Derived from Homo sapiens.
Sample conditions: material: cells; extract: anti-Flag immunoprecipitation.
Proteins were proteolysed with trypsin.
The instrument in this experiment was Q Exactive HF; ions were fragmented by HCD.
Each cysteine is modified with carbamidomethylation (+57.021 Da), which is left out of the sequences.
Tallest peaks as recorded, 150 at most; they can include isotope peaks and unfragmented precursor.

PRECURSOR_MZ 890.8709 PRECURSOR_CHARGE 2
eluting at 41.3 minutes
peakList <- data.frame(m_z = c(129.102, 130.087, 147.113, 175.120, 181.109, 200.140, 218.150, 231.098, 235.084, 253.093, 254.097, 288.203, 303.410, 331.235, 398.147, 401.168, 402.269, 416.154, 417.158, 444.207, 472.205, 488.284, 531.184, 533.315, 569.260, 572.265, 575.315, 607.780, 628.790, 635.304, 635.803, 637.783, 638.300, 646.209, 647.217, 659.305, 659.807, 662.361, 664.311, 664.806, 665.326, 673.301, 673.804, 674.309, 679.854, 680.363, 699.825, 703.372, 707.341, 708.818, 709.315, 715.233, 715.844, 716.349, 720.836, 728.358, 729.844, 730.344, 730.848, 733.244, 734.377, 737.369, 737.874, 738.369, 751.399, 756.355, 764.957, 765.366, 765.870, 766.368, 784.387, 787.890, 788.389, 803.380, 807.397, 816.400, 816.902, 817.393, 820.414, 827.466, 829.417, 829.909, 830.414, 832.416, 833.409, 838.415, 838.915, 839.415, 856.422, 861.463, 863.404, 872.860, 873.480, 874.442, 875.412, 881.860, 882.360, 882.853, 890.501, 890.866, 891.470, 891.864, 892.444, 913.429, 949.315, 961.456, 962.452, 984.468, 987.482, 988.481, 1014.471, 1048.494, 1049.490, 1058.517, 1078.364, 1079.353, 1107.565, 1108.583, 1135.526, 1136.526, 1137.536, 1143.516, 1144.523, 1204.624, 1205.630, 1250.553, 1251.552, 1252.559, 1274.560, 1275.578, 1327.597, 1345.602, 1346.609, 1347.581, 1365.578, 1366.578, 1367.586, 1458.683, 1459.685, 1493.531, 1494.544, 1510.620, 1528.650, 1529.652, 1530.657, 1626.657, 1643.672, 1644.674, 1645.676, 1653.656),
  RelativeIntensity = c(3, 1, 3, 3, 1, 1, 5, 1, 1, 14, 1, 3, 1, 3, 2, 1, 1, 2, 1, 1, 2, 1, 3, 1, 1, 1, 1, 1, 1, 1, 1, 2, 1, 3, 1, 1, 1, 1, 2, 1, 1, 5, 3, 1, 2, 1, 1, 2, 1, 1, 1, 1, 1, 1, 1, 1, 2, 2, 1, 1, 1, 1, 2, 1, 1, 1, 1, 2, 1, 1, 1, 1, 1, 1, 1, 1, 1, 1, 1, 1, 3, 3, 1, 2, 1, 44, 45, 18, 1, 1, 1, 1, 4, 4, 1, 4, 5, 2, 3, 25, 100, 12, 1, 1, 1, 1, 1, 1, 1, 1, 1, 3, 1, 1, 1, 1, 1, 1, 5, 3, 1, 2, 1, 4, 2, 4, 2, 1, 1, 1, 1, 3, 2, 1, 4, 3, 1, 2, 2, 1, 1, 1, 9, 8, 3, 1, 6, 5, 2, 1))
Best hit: HDYDDSSEEQSAEIR
P(correct): 99%
Calculated monoisotopic mass: 1779.7184 Da
Error: +5.0 ppm
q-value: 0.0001
Residues whose order the peaks leave open: A12-E13
Peak labels: 175.120 is y1 +R, 288.203 is y2 +I, 488.284 is y4 +AE, 575.315 is y5 +S, 703.372 is y6 +Q, 832.416 is y7 +E, 961.456 is y8 +E, 1048.494 is y9 +S, 1135.526 is y10 +S, 1250.553 is y11 +D, 1365.578 is y12 +D, 1528.650 is y13 +Y, 1643.672 is y14 +D, 253.093 is b2 +HD, 416.154 is b3 +Y, 531.184 is b4 +D, 646.209 is b5 +D, 733.244 is b6 +S, 949.315 is b8 +SE, 1078.364 is b9 +E, 1493.531 is b13, 1347.581 is y12-H2O, 1510.620 is y13-H2O, 1626.657 is y14-NH3, 235.084 is b2-H2O, 398.147 is b3-H2O, 715.233 is b6-H2O, 881.860 is prec-H2O++, 882.360 is prec-NH3++, 890.866 is prec++, 254.097 is b2 iso1, 417.158 is b3 iso1, 647.217 is b5 iso1, 962.452 is y8 iso1, 1049.490 is y9 iso1, 1136.526 is y10 iso1, 1137.536 is y10 iso2, 1251.552 is y11 iso1, 1252.559 is y11 iso2, 1366.578 is y12 iso1, 1367.586 is y12 iso2, 1494.544 is b13 iso1, 1529.652 is y13 iso1, 1530.657 is y13 iso2, 1644.674 is y14 iso1, 1645.676 is y14 iso2